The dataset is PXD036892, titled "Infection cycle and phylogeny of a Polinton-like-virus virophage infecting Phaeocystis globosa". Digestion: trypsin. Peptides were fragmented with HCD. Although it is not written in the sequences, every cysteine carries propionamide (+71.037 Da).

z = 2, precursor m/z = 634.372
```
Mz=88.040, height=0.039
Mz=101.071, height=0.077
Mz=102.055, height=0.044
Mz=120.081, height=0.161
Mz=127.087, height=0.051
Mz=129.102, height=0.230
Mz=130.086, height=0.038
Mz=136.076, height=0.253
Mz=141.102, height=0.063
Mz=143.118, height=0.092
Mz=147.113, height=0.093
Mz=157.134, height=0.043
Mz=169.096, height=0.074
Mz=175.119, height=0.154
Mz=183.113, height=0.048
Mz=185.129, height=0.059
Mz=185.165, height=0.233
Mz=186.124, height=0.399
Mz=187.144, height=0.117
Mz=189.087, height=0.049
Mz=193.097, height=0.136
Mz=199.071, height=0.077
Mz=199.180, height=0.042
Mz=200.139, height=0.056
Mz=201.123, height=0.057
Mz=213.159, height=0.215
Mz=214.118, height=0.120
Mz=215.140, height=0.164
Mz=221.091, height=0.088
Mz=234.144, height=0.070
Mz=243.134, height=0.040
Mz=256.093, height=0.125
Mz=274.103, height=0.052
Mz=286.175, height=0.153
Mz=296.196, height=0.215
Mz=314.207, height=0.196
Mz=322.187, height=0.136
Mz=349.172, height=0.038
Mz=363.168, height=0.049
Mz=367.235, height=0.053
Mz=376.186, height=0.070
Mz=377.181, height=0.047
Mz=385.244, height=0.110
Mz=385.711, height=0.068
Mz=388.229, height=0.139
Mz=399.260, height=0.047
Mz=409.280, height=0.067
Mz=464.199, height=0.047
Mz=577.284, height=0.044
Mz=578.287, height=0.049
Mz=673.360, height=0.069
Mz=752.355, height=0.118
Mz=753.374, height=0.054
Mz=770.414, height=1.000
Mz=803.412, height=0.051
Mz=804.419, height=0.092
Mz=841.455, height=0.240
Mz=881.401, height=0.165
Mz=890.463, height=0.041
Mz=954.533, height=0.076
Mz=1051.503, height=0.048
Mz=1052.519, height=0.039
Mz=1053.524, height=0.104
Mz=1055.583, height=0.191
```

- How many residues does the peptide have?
  It contains 13 residues.

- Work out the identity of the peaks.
  - 175.119: y1 +R
- 388.229: y4 +AAA
- 673.360: y7 +GLD
- 770.414: y8 +P
- 385.711: y8^2
- 841.455: y9 +A
- 954.533: y10 +L
- 1055.583: y11 +T
- 213.159: b2 +IV
- 314.207: b3 +T
- 296.196: b3-H2O
- 409.280: b4-H2O
- 185.165: a2
- 214.118: AAA internal
- 286.175: TLA internal
- 385.244: VTLA internal
- 88.040: D immonium

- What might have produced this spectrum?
  1. IVTLAPGLDAAAR (near certain, 99%)

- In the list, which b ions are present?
  b2 and b3.

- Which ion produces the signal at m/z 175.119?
  The ion y1 gives the peak at m/z 175.119; it corresponds to the last residue (R), charge 1+.